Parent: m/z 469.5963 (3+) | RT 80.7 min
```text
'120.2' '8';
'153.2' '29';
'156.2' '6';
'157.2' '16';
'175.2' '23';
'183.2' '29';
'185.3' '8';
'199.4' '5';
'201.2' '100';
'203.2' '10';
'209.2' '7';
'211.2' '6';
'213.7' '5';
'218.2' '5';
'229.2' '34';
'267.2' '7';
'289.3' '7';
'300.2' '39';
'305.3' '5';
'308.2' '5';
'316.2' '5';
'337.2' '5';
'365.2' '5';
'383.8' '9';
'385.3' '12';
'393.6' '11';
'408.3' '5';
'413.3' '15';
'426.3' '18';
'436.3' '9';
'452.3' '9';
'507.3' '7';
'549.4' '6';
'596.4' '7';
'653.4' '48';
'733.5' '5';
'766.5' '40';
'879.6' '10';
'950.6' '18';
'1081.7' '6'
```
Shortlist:
  EVPMAILGGIHAAK: 99%
Modified residues: none
Formula: C63H107N17O17S
Theoretical neutral mass: 1405.7752 Da
Intensity explained: 55%
Residues the ladder does not order: E1-V2, G9-I10, A13-K14
Labelled peaks:
a2: 201.2
b2-H2O: 211.2
y4^2: 213.7
y2: 218.2
b2: 229.2
y3: 289.3
b3-H2O: 308.2
y8^2: 383.8
y12^3: 393.6
y4-H2O: 408.3
y4: 426.3
y6: 596.4
y7: 653.4
y8: 766.5
y9: 879.6
y10: 950.6
y11: 1081.7

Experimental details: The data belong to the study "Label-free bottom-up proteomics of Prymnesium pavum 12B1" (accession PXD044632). Taxonomy: Prymnesium parvum. Conditions of this sample: strain: 12B1; material: lyophilized cell pellet; extract: tryptic peptides (urea/SDS lysate). Digestion of the proteins employed trypsin. The spectra come from Orbitrap Fusion, and fragmentation was by HCD. Low-resolution MS/MS; allow 0.5 m/z on fragment masses.